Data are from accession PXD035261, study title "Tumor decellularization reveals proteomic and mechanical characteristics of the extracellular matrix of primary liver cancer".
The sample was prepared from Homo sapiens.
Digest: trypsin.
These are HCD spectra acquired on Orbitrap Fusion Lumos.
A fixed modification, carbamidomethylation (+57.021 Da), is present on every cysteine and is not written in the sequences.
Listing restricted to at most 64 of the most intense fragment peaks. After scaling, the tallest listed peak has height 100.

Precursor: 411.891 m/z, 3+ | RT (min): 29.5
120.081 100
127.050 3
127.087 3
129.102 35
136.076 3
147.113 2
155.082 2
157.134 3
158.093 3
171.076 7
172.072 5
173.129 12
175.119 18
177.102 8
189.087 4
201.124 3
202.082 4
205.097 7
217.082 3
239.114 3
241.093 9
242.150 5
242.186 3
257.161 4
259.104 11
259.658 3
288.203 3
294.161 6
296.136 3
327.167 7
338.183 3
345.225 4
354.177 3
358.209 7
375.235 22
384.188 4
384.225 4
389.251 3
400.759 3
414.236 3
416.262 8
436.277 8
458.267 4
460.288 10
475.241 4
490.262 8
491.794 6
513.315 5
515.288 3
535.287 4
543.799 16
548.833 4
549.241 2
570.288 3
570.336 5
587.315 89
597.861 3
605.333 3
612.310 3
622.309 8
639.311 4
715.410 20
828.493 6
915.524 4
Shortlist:
1) FGNSLKPDSLR - 99%
Modifications: none; Bond coverage: 10 of 10; Protein: Aldo-keto reductase family 7 member A3 (AKR7A3, O95154); Precursor neutral mass: 1232.651 Da; Termini: one end was not made by the enzyme
Ion assignments: imm F (120.081), y1-NH3 (158.093), GN internal (172.072), SL-CO internal (173.129), y1 (175.119), a2 (177.102), SL internal (201.124), NS internal (202.082), b2 (205.097), GNS-H2O internal (241.093), LK internal (242.186), GNS internal (259.104), y2 (288.203), y5++ (294.161), y6++ (358.209), y3 (375.235), y8++ (458.267), y4 (490.262), y9++ (515.288), y10-NH3++ (535.287), y10++ (543.799), y5-NH3 (570.288), y5 (587.315), y6 (715.410), y7 (828.493), y8 (915.524)